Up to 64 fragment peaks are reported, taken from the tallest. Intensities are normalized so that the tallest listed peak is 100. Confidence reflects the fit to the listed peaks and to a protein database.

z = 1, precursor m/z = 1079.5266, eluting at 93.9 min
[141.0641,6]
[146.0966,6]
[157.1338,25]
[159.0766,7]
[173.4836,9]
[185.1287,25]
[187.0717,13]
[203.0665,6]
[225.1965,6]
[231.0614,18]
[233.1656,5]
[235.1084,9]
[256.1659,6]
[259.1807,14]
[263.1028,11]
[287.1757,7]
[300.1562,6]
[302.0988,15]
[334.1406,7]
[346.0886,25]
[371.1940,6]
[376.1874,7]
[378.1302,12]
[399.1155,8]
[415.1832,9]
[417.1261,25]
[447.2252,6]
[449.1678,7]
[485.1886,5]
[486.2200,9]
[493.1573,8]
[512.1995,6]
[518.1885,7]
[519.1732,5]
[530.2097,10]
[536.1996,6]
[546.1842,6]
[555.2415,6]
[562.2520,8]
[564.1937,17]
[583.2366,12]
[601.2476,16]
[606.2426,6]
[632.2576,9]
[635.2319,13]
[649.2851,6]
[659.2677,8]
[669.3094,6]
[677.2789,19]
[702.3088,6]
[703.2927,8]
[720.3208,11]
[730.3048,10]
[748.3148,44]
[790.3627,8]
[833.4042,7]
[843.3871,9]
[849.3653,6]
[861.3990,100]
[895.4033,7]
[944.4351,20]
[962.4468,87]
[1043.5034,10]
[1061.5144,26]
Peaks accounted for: 895.40 is y8, 185.13 is b2 +AL, 256.17 is b3 +A, 371.19 is b4 +D, 486.22 is b5 +D, 601.25 is b6 +D, 748.31 is b7 +F, 861.40 is b8 +L, 962.45 is b9 +T, 583.24 is b6-H2O, 730.30 is b7-H2O, 843.39 is b8-H2O, 944.44 is b9-H2O, 157.13 is a2, 720.32 is a7, 833.40 is a8, 1061.51 is precursor-H2O, 159.08 is internal AD-CO, 187.07 is internal AD, 203.07 is internal DD-CO, 231.06 is internal DD, 235.11 is internal DF-CO, 263.10 is internal DF, 300.16 is internal LAD, 302.10 is internal ADD, 346.09 is internal DDD, 376.19 is internal DFL, 378.13 is internal DDF, 415.18 is internal LADD, 417.13 is internal ADDD, 493.16 is internal DDDF
Proposed peptides:
1) ALADDDFLTV	0.99
Mods: none
Calculated monoisotopic mass: 1078.5183 Da
Precursor mass error: +1.0 ppm
Matched intensity: 69%
Bond coverage: 8 of 9
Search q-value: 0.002
Source protein: DNA replication licensing factor MCM4 (MCM4, P33991)
Precursor neutral mass: 1078.519 Da
Order not shown by the fragments: A1-L2

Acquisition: Organism(s): Homo sapiens. Recorded for this sample: run type: fraction series; strain: SK-N-MC expressing HLA-A*02:01; material: cells; health: Ewing sarcoma; treatment: untreated; extract: HLA class I peptides (bb7.2 immunoprecipitation); fraction: 7. There was no protease digestion in this experiment. Spectra were acquired on Orbitrap Fusion.